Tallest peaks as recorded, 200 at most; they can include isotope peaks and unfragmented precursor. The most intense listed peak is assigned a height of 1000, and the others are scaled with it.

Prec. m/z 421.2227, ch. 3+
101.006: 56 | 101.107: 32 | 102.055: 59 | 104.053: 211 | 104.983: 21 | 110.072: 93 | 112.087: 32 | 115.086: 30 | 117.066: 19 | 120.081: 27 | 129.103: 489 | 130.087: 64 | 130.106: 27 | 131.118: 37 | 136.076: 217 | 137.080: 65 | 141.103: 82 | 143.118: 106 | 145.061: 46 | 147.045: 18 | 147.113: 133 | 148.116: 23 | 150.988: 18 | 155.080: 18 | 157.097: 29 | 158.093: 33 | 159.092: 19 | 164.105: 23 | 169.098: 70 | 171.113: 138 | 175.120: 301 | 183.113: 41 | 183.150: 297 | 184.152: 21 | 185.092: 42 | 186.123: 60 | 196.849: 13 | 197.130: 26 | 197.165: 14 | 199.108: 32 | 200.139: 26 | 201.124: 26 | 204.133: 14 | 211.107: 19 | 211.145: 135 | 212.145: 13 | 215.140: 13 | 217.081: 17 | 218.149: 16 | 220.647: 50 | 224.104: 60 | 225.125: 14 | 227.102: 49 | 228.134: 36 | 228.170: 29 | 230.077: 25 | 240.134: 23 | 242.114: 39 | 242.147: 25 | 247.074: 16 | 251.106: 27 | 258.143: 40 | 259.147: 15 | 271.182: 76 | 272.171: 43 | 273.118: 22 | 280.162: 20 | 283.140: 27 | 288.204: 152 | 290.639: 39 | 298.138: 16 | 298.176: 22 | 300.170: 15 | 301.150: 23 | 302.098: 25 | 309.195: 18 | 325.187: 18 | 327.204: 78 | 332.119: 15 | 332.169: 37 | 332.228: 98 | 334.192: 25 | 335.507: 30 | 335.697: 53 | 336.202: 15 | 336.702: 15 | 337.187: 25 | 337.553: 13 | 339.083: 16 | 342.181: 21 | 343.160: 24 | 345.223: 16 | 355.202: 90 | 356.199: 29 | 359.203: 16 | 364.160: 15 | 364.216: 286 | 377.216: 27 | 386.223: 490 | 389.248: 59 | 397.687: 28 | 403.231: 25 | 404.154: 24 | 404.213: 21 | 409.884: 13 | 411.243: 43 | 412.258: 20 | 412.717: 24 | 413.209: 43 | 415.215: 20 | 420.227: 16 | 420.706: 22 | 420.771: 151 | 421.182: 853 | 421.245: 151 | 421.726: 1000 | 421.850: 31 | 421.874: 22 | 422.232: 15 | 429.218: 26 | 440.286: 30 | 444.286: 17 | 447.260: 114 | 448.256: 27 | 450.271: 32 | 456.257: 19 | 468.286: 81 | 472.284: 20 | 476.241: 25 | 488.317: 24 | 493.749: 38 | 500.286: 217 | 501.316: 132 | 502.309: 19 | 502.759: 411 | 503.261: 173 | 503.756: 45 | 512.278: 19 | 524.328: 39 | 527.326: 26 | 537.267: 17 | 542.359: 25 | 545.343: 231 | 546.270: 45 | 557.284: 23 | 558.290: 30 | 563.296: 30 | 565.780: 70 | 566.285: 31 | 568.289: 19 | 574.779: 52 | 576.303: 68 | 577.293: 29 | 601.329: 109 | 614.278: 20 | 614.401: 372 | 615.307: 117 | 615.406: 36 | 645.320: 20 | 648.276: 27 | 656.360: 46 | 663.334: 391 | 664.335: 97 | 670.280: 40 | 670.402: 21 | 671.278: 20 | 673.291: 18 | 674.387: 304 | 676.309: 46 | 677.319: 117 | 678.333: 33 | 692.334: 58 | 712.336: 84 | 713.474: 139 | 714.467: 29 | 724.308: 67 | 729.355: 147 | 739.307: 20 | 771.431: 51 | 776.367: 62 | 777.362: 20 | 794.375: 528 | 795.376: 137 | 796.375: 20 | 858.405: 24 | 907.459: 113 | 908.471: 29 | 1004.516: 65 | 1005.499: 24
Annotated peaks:
imm. K: 101.107
imm. E: 102.055
imm. M: 104.053
y1-18: 129.103
y1-17: 130.087
y1-18 13C: 130.106
a2: 143.118
y1: 147.113
y1 13C: 148.116
b2: 171.113
int. GSP-18: 224.104
b3-18: 240.134
int. GSP: 242.114
b3: 258.143
b3 13C: 259.147
int. SPI: 298.176
int. DGK: 301.150
int. EDG: 302.098
a4: 327.204
y6^2: 332.169
y3: 332.228
y9^3: 335.507
b4-18: 337.187
b4: 355.202
y7^2: 397.687
prec-18^3: 415.215
int. SPIM: 429.218
a5: 440.286
y4: 447.260
b5-18: 450.271
b5: 468.286
y9-18^2: 493.749
y9^2: 502.759
y9^2 13C: 503.261
y10-18^2: 537.267
y10^2: 546.270
y5-18: 558.290
y11-18^2: 565.780
y11-18^2 13C: 566.285
y11^2: 574.779
y5: 576.303
y6-18: 645.320
y6: 663.334
y6 13C: 664.335
int. PIMSED: 673.291
y7-18: 776.367
y7: 794.375
y7 13C: 795.376
y7 13C2: 796.375
y8: 907.459
y9: 1004.516
Matches:
#1 IGSPIMSEDGKK, probability 50%
#2 IGSPLMSEDGKK, probability 50%
Precursor neutral mass: 1260.646 Da

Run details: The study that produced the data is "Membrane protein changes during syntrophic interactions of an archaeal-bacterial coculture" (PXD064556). Organisms in this study: Nitratidesulfovibrio vulgaris str. Hildenborough and Methanococcus maripaludis S2. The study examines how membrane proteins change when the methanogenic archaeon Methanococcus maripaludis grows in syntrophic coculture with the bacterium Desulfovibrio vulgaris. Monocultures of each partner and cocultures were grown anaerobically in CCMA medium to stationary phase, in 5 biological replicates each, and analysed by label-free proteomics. Recorded for this sample: material: whole cells; medium: CCMA medium, anaerobic, 37 °C; time: stationary phase. Proteins were proteolysed with trypsin. The peptide ions were fragmented by HCD; the mass spectrometer was Orbitrap Exploris 480.